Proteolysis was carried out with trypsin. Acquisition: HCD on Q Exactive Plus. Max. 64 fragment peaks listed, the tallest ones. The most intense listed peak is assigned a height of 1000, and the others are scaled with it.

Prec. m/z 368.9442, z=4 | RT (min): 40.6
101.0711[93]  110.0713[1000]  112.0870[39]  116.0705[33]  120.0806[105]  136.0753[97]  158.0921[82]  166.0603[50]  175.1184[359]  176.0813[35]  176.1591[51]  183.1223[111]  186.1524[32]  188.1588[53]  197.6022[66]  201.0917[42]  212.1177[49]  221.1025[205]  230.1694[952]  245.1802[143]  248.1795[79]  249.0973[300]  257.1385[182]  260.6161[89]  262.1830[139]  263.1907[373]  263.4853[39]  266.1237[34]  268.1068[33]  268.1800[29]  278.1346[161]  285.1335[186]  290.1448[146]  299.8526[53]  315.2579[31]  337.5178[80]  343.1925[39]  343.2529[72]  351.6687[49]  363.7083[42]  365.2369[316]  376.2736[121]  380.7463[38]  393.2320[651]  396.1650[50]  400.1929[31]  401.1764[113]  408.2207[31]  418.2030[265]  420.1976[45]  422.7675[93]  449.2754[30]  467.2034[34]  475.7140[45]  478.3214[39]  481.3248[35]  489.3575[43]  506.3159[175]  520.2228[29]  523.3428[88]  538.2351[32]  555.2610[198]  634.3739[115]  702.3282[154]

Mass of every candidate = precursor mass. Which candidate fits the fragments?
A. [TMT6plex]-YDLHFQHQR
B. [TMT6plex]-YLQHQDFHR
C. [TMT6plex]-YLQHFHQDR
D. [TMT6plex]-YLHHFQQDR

Answer: C, [TMT6plex]-YLQHFHQDR. Matched b and y ions stand at 2 for A, 7 for B, 11 for C and 5 for D.

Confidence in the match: 0.99
Peak annotations:
- 101.0711: imm Q
- 110.0713: imm H
- 112.0870: imm R-NH3
- 120.0806: imm F
- 136.0753: imm Y
- 158.0921: y1-NH3
- 175.1184: y1
- 201.0917: y3-NH3²⁺
- 230.1694: intact tag
- 257.1385: int(HF-CO)
- 266.1237: int(QH)
- 278.1346: y4²⁺
- 285.1335: int(HF)
- 290.1448: y2
- 351.6687: y5²⁺
- 365.2369: a1
- 393.2320: b1
- 400.1929: y3-H2O
- 401.1764: y3-NH3
- 418.2030: y3
- 420.1976: y6²⁺
- 475.7140: y7-NH3²⁺
- 478.3214: a2
- 506.3159: b2
- 538.2351: y4-NH3
- 555.2610: y4
- 634.3739: b3
- 702.3282: y5